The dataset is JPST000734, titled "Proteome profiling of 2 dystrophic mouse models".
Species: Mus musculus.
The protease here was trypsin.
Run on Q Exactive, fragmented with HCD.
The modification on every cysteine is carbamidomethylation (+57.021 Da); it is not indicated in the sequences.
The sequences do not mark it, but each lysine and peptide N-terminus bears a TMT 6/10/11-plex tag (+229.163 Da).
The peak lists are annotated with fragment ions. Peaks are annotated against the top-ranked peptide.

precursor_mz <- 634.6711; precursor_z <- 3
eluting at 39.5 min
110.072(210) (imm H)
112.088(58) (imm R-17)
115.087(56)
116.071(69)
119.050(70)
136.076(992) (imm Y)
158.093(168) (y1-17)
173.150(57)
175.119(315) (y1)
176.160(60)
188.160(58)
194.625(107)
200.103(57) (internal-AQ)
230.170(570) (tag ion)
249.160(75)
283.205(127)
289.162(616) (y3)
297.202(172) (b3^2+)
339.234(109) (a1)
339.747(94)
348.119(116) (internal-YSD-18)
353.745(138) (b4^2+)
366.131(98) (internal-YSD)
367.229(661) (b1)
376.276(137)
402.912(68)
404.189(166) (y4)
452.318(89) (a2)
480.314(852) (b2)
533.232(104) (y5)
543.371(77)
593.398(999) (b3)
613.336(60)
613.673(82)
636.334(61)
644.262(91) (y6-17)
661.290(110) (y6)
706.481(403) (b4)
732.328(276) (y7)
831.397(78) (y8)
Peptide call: HILIYSDVAQEDGGR (99%)
Mods: only the fixed ones | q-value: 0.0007 | Species: Mus musculus | Residues whose order the peaks leave open: Y5-D7